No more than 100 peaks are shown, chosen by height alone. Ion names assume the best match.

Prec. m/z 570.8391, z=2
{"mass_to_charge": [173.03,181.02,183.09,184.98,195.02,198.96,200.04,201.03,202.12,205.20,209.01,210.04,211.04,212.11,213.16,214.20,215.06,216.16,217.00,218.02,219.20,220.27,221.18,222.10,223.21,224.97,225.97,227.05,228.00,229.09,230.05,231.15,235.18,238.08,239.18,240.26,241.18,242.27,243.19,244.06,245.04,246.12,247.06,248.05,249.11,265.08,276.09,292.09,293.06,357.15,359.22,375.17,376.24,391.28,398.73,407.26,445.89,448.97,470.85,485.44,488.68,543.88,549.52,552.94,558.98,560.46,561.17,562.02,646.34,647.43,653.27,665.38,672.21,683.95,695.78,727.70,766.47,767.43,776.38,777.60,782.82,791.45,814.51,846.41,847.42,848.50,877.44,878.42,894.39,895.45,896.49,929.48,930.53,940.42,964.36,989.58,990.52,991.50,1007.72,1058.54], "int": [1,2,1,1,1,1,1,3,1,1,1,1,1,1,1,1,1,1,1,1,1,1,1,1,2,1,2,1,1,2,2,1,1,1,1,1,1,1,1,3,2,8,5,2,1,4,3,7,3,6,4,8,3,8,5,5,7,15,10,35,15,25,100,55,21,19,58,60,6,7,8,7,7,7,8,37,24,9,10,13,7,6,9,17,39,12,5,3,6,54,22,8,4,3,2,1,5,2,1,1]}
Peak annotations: 562.02: precursor-H2O++, 895.45: y8, 766.47: y7, 896.49: y8 13C, 767.43: y7 13C, 375.17: b3, 647.43: y6-H2O, 665.38: y6, 357.15: b3-H2O, 990.52: b9, 229.09: b2-NH3, 991.50: b9 13C
First choice: LK[+4.0251]ETSENALK[+4.0251]
Confidence: firm
Competing matches: none found
Elemental formula: C48H77[2H]8N13O18
Mass error: -0.1 ppm
Explained intensity: 23%
Bond coverage: 4 of 9
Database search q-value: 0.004
Source protein: Heat shock 70 kDa protein 4L (HSPA4L, O95757)
Protein's organism: Homo sapiens
Observed mass: 1139.664 Da
Order not fixed by the main ion series: L1-K2, S5-L9

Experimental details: In terms of species, the sample is from Homo sapiens. Conditions of this sample: strain: Flp-In T-REx 293; material: cells; time: 3 h induction. Digestion was done with trypsin. The spectra were recorded on LTQ Orbitrap Elite. Fragment tolerance: 0.5 m/z.